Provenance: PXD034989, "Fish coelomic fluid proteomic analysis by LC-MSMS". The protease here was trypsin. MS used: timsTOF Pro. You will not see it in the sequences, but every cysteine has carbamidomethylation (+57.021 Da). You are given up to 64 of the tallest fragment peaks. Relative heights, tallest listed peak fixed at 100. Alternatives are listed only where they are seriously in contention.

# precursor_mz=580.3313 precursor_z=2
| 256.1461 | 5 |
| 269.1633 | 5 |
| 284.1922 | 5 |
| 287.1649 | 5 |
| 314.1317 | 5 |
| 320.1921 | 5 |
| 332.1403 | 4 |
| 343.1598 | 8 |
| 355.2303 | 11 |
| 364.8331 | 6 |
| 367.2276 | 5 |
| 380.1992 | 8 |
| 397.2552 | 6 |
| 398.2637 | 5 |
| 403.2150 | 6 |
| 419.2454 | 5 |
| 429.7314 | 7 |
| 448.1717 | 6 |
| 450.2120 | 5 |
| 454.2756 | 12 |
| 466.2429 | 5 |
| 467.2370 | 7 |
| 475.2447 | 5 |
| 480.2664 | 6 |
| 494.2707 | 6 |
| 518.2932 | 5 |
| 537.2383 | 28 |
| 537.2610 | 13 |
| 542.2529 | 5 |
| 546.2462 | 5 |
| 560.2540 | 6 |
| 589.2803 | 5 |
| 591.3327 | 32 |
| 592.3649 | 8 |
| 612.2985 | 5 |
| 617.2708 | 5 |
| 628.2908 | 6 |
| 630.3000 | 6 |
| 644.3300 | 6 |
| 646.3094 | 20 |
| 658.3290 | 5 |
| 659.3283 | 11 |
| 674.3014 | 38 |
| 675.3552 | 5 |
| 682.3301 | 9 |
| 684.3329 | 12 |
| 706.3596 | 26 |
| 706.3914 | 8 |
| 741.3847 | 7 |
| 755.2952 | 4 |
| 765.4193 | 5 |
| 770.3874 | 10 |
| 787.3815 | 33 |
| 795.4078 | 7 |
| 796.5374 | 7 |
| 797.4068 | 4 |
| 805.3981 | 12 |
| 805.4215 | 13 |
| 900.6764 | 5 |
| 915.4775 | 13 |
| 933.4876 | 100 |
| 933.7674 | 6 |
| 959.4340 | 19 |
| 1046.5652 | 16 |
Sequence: LIGAVDHGHIK
Chance of being right: 99%
Lower-ranked matches: none found
Precursor mass error: -2.5 ppm | Cleavages seen: 8 of 10 | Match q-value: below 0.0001 | Neutral mass: 1158.648 Da
Peak labels: y3 (397.2552), y4 (454.2756), y5 (591.3327), y6 (706.3596), y7 (805.4215), y7^2 (403.2150), y9 (933.4876), y9^2 (467.2370), y10 (1046.5652), b3 (284.1922), b4 (355.2303), b7 (706.3914), y8-H2O^2 (429.7314), y9-H2O (915.4775), internal GAVD (343.1598)